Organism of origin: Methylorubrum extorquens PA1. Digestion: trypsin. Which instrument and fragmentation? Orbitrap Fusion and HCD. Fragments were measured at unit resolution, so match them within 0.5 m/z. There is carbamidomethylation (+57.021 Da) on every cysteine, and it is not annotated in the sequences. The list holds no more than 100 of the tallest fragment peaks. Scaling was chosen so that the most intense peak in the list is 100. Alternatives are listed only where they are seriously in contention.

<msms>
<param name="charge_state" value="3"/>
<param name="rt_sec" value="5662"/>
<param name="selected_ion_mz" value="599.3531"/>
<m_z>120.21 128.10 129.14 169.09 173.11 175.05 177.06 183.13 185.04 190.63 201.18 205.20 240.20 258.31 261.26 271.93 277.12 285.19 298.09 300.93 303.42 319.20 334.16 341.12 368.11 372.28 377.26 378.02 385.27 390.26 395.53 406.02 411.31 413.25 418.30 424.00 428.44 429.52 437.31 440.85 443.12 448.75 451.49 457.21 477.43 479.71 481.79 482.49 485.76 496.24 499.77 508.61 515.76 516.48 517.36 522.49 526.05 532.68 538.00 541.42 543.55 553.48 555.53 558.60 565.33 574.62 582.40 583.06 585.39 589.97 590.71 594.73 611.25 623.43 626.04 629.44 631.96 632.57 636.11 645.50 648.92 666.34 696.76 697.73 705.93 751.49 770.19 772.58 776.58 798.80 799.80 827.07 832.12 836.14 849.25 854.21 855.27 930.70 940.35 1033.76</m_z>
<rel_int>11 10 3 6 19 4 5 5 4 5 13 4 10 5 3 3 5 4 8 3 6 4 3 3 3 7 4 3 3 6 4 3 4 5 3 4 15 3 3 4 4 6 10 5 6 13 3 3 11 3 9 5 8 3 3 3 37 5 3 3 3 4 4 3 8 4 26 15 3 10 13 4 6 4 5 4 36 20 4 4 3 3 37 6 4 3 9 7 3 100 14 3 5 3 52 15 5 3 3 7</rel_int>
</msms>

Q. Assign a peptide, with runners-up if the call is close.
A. VTGFEVLPLALLDRPR
Assignment confidence: 99%

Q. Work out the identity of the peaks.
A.
- y1 +R, 175.05
- y3 +RP, 428.44
- y9 2+, 526.05
- y10 2+ +L, 582.40
- y11 2+ +V, 631.96
- y12 2+ +E, 696.76
- y13 2+ +F, 770.19
- y14 2+ +G, 798.80
- y15 2+ +T, 849.25
- b2 +VT, 201.18
- b3-H2O, 240.20
- a2, 173.11
- immonium F, 120.21
- y3 M+1, 429.52